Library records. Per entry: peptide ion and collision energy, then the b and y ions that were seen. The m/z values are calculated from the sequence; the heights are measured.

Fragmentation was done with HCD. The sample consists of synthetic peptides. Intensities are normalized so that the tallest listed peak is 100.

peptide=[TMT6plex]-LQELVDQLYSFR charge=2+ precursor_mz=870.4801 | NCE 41
[175.12, 48] <y1>
[322.19, 10] <y2>
[343.25, 50] <b1>
[409.22, 13] <y3>
[471.31, 36] <b2>
[572.28, 10] <y4>
[600.36, 75] <b3>
[685.37, 6] <y5>
[713.44, 62] <b4>
[812.51, 27] <b5>
[813.43, 100] <y6>
[927.53, 58] <b6>
[1027.52, 14] <y8>
[1055.59, 29] <b7>
[1140.60, 16] <y9>
[1168.68, 7] <b8>
[1269.65, 10] <y10>
[1331.74, 1] <b9>
[1397.71, 13] <y11>

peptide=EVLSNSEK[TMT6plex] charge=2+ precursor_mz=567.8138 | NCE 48
[229.12, 42] <b2>
[376.28, 100] <y1>
[505.32, 32] <y2>
[592.35, 53] <y3>
[706.39, 18] <y4>
[793.43, 33] <y5>

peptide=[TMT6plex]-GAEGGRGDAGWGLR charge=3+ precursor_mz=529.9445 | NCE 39
[175.12, 93] <y1>
[287.19, 7] <b1>
[288.20, 4] <y2>
[345.22, 22] <y3>
[358.23, 19] <b2>
[379.21, 22] <b6^2>
[465.24, 100] <b8^2>
[487.27, 37] <b3>
[500.75, 7] <b9^2>
[529.26, 37] <b10^2>
[531.30, 11] <y4>
[544.29, 15] <b4>
[551.28, 37] <y11^2>
[588.33, 26] <y5>
[601.31, 15] <b5>
[622.30, 11] <b11^2>
[650.82, 63] <b12^2>
[651.32, 37] <y13^2>
[659.36, 59] <y6>
[707.36, 19] <b13^2>
[774.39, 7] <y7>
[831.41, 15] <y8>

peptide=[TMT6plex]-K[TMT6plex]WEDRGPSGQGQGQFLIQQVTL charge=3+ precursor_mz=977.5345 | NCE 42
[132.10, 14] <y1>
[233.15, 45] <y2>
[294.22, 4] <b1^2>
[332.22, 1] <y3>
[387.26, 2] <b2^2>
[451.78, 9] <b3^2>
[509.29, 20] <b4^2>
[587.34, 5] <b5^2>
[587.43, 33] <b1>
[615.85, 3] <b6^2>
[664.38, 2] <b7^2>
[707.90, 5] <b8^2>
[736.41, 10] <b9^2>
[773.51, 4] <b2>
[800.44, 16] <b10^2>
[828.95, 17] <b11^2>
[892.98, 24] <b12^2>
[902.55, 15] <b3>
[921.49, 46] <b13^2>
[985.52, 100] <b14^2>
[1017.58, 34] <b4>
[1059.05, 40] <b15^2>
[1115.59, 15] <b16^2>
[1172.13, 3] <b17^2>
[1173.68, 4] <b5>
[1236.16, 2] <b18^2>
[1471.81, 2] <b9>

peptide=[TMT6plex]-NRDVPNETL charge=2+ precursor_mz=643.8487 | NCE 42
[132.10, 35] <y1>
[233.15, 43] <y2>
[344.21, 20] <b1>
[357.71, 30] <b4^2>
[406.23, 35] <b5^2>
[463.26, 88] <b6^2>
[476.24, 3] <y4>
[500.31, 18] <b2>
[527.78, 78] <b7^2>
[573.29, 25] <y5>
[578.30, 12] <b8^2>
[615.34, 100] <b3>
[714.41, 23] <b4>
[811.46, 3] <b5>
[925.51, 33] <b6>
[1054.55, 12] <b7>

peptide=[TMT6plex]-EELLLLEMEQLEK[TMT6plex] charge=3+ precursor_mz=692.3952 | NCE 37
[359.21, 2] <b1>
[376.28, 46] <y1>
[488.26, 8] <b2>
[505.32, 77] <y2>
[601.34, 25] <b3>
[618.40, 46] <y3>
[714.42, 75] <b4>
[746.46, 21] <y4>
[827.51, 100] <b5>
[875.50, 13] <y5>
[940.59, 30] <b6>
[1006.54, 7] <y6>
[1069.63, 41] <b7>
[1135.59, 3] <y7>
[1200.67, 4] <b8>
[1329.72, 5] <b9>

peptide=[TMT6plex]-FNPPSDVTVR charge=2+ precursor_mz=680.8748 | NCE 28
[175.12, 25] <y1>
[377.24, 50] <b1>
[474.30, 100] <y4>
[491.28, 75] <b2>
[870.47, 50] <y8>
[887.45, 50] <b6>
[984.51, 25] <y9>

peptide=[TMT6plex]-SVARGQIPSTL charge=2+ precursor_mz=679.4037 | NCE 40
[132.10, 16] <y1>
[233.15, 65] <y2>
[317.20, 35] <b1>
[320.18, 13] <y3>
[350.72, 31] <b5^2>
[414.75, 100] <b6^2>
[416.27, 35] <b2>
[417.23, 63] <y4>
[471.29, 37] <b7^2>
[487.31, 39] <b3>
[519.82, 26] <b8^2>
[530.32, 6] <y5>
[563.33, 37] <b9^2>
[613.86, 21] <b10^2>
[643.41, 11] <b4>
[700.43, 40] <b5>
[828.49, 44] <b6>
[871.50, 5] <y8>
[941.57, 32] <b7>
[942.54, 19] <y9>
[1041.61, 19] <y10>
[1125.66, 5] <b9>